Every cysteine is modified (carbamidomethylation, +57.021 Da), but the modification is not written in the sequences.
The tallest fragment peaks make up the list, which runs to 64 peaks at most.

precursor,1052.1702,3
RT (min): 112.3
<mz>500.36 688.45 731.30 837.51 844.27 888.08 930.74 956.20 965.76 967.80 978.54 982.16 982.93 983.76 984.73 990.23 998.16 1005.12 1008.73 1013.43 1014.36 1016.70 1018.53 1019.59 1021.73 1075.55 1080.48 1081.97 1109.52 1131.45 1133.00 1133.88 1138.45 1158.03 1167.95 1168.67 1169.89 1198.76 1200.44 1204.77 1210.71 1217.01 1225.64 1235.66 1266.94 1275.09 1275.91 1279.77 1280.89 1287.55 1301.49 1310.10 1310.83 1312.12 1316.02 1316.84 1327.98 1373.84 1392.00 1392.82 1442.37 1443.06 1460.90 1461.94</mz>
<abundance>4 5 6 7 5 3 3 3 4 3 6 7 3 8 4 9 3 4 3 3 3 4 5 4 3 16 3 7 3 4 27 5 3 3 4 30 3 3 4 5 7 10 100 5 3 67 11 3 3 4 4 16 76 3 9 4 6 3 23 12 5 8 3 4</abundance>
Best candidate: IGTTYAVNADSVFELLSYNMKGSGEASSSR (90%)
Formula: C135H212N36O49S
Calculated monoisotopic mass: 3153.4925 Da
Mass error: -1.2 ppm
Backbone bonds with an ion: 7 of 29
Protein match: Apolipoprotein B (APOB, A0A8V0XV56)
Protein's organism: Gallus gallus
Precursor neutral mass: 3153.489 Da
Fragment annotation:
m/z 837.51: y9
m/z 982.16: y18++
m/z 1133.00: y21++
m/z 1275.09: y24++
m/z 1310.10: y25++
m/z 1316.02: b25-H2O++ or b25-NH3++
m/z 1392.00: y26++
m/z 1442.37: y27++

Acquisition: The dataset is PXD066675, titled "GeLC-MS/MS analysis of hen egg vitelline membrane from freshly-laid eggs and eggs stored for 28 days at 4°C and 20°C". The biological source of the sample is Gallus gallus. The study asks how the proteome of the hen egg vitelline membrane changes during 28 days of egg storage at 4 °C and at 20 °C. Membranes from freshly laid eggs and from stored eggs were pooled (six pools of four eggs per condition) and analysed by label-free GeLC-MS/MS in technical triplicate. The sample: strain: Lohmann Tradition laying hens; material: egg vitelline membrane; time: 0 days (freshly laid); treatment: none (freshly laid). Digestion: trypsin. Instrument: LTQ Orbitrap Velos. Fragments were measured at unit resolution, so match them within 0.5 m/z.